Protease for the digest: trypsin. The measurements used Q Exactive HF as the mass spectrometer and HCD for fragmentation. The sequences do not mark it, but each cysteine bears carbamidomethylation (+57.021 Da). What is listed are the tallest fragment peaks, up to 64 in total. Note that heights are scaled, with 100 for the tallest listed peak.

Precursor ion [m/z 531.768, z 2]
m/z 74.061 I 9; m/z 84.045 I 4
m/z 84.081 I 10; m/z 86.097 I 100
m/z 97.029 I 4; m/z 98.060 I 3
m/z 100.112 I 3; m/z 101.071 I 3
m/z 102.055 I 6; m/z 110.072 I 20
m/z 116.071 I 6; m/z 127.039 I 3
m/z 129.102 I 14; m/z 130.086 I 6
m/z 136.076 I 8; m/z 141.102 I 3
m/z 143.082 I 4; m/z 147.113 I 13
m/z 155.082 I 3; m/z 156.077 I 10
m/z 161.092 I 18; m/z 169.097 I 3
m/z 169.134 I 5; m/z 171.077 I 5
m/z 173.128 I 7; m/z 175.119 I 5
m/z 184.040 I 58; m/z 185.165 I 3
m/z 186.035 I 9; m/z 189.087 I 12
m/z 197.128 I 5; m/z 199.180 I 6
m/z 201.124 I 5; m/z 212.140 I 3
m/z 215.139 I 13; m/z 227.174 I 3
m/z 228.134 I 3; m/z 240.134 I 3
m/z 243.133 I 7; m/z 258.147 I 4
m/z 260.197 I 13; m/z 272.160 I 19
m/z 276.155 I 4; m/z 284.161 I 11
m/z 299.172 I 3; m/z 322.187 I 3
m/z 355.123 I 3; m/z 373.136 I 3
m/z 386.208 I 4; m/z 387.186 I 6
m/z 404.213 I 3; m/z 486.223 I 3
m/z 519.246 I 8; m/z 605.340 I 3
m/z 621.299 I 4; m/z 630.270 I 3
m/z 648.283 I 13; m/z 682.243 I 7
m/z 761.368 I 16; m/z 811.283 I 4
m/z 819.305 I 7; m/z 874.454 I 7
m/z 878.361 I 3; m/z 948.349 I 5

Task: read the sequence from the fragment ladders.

The precursor has m/z 531.768 and charge 2+, which gives a neutral mass of 1061.521 Da.

y series (read from the C-terminus; start 19.018, water plus a proton):
y1 147.113: +128.095 = K
y2 276.155: +129.042 = E
y3 404.213: +128.058 = Q
y4 519.246: +115.033 = D
y5 648.283: +129.037 = E
y6 761.368: +113.085 = L/I
y7 874.454: +113.086 = L/I
From the final y ion to the full peptide (MH+): 188.07 = perhaps G + M, or S + T (order unknown)

Result: [gap 188.07]LLEDQEK, incomplete where a mass is shown. L is written for L/I.

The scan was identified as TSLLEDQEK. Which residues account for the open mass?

188.07 = TS (calculated 188.080)
Its calculated mass is 1061.524 Da, and the precursor gives 1061.521.

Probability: 0.99
Assigned peaks:
a_1	74.061
Imm-E-H2O	84.045
Imm-K-NH3	84.081
Imm-L/I	86.097
Imm-Q	101.071
Imm-E	102.055
y_1-H2O	129.102
y_1-NH3	130.086
y_1	147.113
a_2	161.092
b_2-H2O	171.077
int. SL-CO	173.128
b_2	189.087
int. LL-CO	199.180
int. SL	201.124
int. LE-CO	215.139
int. LL	227.174
int. LE	243.133
y_2-H2O	258.147
y_2	276.155
b_3-H2O	284.161
int. EDQ-H2O	355.123
int. EDQ	373.136
y_3-H2O	386.208
y_3-NH3	387.186
y_3	404.213
y_4	519.246
y_5-H2O	630.270
y_5	648.283
y_6	761.368
y_7	874.454